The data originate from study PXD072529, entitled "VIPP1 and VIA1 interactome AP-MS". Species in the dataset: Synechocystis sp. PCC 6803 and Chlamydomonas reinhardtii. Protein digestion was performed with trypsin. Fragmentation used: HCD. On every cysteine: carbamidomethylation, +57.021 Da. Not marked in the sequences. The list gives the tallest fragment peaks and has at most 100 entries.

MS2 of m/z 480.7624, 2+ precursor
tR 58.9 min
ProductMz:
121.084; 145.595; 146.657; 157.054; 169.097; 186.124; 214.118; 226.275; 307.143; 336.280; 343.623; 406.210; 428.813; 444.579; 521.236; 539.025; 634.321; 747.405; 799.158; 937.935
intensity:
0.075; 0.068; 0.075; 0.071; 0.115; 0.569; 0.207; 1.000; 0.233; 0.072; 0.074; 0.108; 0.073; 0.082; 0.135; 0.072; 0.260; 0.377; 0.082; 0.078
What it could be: {"NVLLDVCK": "99%"}
Chemical formula: C41H73N11O13S
Theoretical neutral mass: 959.5110 Da
Error: -0.8 ppm
Matched intensity: 49%
Cleavages seen: 5 of 7
Organism: Chlamydomonas reinhardtii
Observed mass: 959.510 Da
Specificity: one end was not made by the enzyme
Order not fixed by the main ion series: N1-V2, C7-K8
Annotation:
a2: 186.124
b2: 214.118
y2: 307.143
y3: 406.210
y4: 521.236
y5: 634.321
y6: 747.405